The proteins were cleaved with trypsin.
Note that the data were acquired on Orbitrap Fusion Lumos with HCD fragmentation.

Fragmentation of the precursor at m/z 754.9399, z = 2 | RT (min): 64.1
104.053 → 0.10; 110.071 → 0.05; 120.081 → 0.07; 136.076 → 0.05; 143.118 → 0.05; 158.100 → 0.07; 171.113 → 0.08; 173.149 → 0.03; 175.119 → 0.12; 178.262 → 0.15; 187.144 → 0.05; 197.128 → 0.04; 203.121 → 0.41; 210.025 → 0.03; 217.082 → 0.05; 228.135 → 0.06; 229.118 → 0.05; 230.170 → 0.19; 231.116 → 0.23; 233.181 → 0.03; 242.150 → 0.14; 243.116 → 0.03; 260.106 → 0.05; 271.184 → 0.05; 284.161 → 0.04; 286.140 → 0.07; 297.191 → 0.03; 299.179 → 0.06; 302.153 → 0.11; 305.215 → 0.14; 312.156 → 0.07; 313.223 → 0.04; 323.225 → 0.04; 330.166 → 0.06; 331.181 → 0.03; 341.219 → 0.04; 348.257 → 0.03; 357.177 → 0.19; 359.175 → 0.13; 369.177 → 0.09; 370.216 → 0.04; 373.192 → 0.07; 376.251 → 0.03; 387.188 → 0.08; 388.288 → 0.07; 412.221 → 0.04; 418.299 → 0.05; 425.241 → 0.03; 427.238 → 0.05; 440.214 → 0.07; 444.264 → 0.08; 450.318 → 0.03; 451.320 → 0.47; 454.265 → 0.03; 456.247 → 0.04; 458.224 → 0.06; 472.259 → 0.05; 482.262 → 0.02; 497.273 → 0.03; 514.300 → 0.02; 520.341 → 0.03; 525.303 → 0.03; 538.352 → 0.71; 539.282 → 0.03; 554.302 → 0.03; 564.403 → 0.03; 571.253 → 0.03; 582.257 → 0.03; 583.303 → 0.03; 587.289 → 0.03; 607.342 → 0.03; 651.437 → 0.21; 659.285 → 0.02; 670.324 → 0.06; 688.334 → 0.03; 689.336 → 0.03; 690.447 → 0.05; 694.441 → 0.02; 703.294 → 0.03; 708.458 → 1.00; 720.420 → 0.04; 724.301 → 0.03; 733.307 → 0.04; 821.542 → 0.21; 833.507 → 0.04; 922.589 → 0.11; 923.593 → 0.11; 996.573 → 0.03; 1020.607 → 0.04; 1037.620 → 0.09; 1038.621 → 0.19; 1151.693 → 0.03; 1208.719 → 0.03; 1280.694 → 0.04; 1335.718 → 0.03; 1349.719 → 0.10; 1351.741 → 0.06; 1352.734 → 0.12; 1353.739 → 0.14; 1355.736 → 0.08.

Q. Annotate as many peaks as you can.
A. imm(M) = 104.053 | internal VA-CO = 143.118 | internal VA = 171.113 | a2 = 203.121 | internal DT = 217.082 | internal VAG = 228.135 | internal LD = 229.118 | b2 = 231.116 | internal AGL = 242.150 | internal GLD = 286.140 | b3 = 302.153 | intact tag = 305.215 | internal LDT-H2O = 312.156 | internal LDT = 330.166 | a4 = 331.181 | internal VAGL = 341.219 | internal AGLD = 357.177 | b4 = 359.175 | internal GLDT = 387.188 | a5 = 444.264 | y1 = 451.320 | b5 = 472.259 | y2-H2O = 520.341 | y2 = 538.352 | b6 = 587.289 | y3 = 651.437 | b7-H2O = 670.324 | b7 = 688.334 | y4-H2O = 690.447 | y4 = 708.458 | y5 = 821.542 | y6 = 922.589 | y6+i = 923.593 | y7 = 1037.620

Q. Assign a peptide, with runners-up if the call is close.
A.
1) MVAGLDTIGLSK(+304.21), 0.99